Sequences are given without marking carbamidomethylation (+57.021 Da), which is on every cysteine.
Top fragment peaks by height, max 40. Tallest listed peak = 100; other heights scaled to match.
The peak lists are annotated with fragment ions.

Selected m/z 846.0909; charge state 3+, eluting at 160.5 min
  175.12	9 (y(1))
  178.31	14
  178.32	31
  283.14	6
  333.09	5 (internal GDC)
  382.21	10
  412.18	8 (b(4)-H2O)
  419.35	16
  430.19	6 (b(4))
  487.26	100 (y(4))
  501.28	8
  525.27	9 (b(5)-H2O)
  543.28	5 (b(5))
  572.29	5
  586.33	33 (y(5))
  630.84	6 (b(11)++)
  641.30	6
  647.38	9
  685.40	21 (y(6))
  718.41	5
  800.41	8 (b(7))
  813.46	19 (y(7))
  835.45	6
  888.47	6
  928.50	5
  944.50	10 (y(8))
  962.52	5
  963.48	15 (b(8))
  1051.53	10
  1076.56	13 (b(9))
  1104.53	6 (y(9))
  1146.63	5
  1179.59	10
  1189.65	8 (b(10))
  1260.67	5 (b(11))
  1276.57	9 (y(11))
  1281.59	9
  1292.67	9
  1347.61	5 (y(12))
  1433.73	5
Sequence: [Carbamyl]-AVDTIKEYILAGDCMQVVPSQR, 85%; or another sequence or form, 15%
Modifications: carbamylation on the N-terminus | Molecular formula: C108H178N30O36S2 | Calculated monoisotopic mass: 2535.2461 Da | Precursor mass error: +1.9 ppm | Share of listed intensity explained: 62% | Cleavages seen: 14 of 21 | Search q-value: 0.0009

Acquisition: The sample: organism: Homo sapiens; method: Orbitrap Fusion Lumos, trypsin digest, EThcD. Digested with trypsin. Ions fragmented via HCD.